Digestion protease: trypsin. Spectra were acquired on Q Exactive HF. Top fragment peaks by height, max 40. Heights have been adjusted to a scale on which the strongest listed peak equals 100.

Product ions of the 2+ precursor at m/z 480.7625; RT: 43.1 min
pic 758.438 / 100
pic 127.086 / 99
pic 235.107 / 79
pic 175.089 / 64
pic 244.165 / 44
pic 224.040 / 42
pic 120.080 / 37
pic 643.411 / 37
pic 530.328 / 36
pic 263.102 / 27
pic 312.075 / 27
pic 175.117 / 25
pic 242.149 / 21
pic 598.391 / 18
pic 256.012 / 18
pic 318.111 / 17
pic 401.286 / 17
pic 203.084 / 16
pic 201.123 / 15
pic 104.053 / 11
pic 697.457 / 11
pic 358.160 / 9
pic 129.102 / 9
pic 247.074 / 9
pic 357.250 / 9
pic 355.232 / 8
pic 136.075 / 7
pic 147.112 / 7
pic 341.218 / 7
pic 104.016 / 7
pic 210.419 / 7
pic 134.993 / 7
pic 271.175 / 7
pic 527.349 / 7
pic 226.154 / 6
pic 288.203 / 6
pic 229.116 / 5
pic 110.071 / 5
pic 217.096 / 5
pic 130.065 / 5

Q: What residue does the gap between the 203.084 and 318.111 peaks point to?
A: The residue matching the gap of 115.027 is aspartate (D), residue mass 115.027.

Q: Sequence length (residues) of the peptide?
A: 8 residues.

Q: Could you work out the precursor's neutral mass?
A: The m/z less the proton mass (1.00728), all multiplied by 2, is 959.510 Da.

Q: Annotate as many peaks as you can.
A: 175.117 y1, 288.203 y2, 401.286 y3, 530.328 y4, 643.411 y5, 758.438 y6, 203.084 b2, 318.111 b3, 271.175 y2-NH3, 175.089 a2, 358.160 DIE internal, 104.053 imm. M

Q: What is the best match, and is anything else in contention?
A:
* AMDIELLR - 99%